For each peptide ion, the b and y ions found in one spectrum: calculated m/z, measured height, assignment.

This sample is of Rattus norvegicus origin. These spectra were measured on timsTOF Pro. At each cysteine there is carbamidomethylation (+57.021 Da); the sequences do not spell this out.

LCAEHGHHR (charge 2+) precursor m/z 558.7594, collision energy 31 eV
312.178 = 67 [y2]
345.159 = 100 [b3]
506.258 = 51 [y4]
611.261 = 38 [b5]
643.317 = 43 [y5]
772.360 = 27 [y6]
805.341 = 26 [b7]
843.397 = 41 [y7]
942.400 = 28 [b8]

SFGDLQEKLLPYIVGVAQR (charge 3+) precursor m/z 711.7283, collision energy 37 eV
303.178 = 32 [y2]
315.190 = 89 [y6^2]
371.732 = 74 [y7^2]
374.215 = 16 [y3]
473.283 = 29 [y4]
501.790 = 51 [y9^2]
530.305 = 71 [y5]
629.373 = 82 [y6]
648.299 = 28 [b6]
742.457 = 45 [y7]
743.443 = 35 [y13^2]
777.341 = 17 [b7]
802.440 = 45 [b14^2]
905.436 = 15 [b8]
905.520 = 39 [y8]
1002.573 = 100 [y9]
1018.520 = 26 [b9]
1131.604 = 19 [b10]

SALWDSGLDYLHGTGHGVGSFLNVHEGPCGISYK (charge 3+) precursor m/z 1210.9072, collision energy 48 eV
397.208 = 55 [y3]
458.240 = 55 [b4]
573.267 = 91 [b5]
737.361 = 88 [y13^2]
824.397 = 26 [y7]
830.404 = 83 [b8]
881.419 = 73 [y8]
945.431 = 100 [b9]
1010.461 = 85 [y9]
1079.503 = 80 [b21^2]
1108.531 = 73 [y21^2]
1136.045 = 73 [b22^2]
1137.042 = 62 [y22^2]
1205.572 = 49 [y23^2]
1473.715 = 26 [y13]
1529.727 = 12 [y29^2]